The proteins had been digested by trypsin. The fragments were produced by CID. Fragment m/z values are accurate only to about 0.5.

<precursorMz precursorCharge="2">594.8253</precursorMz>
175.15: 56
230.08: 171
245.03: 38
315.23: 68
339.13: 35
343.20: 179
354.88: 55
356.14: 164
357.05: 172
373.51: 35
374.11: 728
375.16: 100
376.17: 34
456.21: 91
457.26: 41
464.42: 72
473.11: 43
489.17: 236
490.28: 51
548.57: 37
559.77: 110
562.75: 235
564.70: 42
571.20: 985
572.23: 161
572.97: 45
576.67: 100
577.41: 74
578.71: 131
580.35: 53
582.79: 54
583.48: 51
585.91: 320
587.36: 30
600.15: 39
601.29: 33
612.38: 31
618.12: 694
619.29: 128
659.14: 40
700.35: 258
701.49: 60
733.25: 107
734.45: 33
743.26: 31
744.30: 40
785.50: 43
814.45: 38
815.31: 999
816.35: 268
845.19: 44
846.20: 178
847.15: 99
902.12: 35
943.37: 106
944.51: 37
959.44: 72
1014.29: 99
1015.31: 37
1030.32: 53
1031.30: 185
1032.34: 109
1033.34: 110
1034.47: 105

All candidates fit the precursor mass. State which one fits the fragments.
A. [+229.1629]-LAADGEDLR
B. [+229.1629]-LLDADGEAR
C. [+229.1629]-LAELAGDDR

It's B: [+229.1629]-LLDADGEAR. Tally of matched b and y ions: 5 for A, 11 for B and 4 for C.

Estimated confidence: 0.90
Peaks accounted for: 175.15 y1, 315.23 a1, 343.20 b1, 357.05 y3-H2O, 456.21 b2, 571.20 b3, 572.23 b3 13C, 585.91 precursor-H2O++, 600.15 y6-H2O, 618.12 y6, 619.29 y6 13C, 733.25 y7, 734.45 y7 13C, 814.45 b6, 846.20 y8, 847.15 y8 13C, 943.37 b7, 944.51 b7 13C, 1014.29 b8, 1015.31 b8 13C